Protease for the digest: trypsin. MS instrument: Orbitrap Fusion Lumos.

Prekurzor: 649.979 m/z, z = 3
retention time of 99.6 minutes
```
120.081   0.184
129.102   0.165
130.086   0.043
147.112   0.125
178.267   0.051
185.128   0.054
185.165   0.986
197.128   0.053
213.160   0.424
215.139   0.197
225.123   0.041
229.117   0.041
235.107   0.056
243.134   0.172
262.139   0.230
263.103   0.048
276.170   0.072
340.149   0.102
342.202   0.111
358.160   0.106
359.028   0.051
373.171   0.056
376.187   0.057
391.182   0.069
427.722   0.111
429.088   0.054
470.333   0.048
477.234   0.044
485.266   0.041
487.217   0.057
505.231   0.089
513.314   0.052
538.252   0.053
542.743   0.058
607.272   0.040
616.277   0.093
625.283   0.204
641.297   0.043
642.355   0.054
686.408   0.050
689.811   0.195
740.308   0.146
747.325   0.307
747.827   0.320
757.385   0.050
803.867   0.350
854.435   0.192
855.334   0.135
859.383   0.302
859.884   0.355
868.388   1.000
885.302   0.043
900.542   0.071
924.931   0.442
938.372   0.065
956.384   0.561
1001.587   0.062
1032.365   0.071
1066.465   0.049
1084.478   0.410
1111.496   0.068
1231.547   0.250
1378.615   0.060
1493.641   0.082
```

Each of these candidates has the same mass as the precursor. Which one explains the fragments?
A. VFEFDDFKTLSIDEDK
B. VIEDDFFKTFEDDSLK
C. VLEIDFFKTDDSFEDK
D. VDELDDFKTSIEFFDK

Candidate C. Matched b and y fragment ions: 5 for A, 6 for B, 21 for C and 3 for D.

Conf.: 0.99
Peak assignments: immonium F at 120.081, y1-18 at 129.102, y1-17 at 130.086, y1 at 147.112, a2 at 185.165, b2 at 213.160, int. LE-28 at 215.139, int. LE-18 at 225.123, int. ID at 229.117, int. SF at 235.107, int. LE at 243.134, y2 at 262.139, int. DF at 263.103, int. FK at 276.170, int. EID-18 at 340.149, b3 at 342.202, int. EID at 358.160, y3-18 at 373.171, int. IDF at 376.187, y3 at 391.182, int. EIDF at 505.231, y4 at 538.252, y9^2+ at 542.743, y5-18 at 607.272, y10^2+ at 616.277, y5 at 625.283, y11^2+ at 689.811, y6 at 740.308, y12^2+ at 747.325, y12^2+ 13C at 747.827, y13^2+ at 803.867, y7 at 855.334, y14-18^2+ at 859.383, y14-18^2+ 13C at 859.884, y14^2+ at 868.388, y15^2+ at 924.931, y8-18 at 938.372, y8 at 956.384, y9-18 at 1066.465, y9 at 1084.478, y10 at 1231.547, y11 at 1378.615, y12 at 1493.641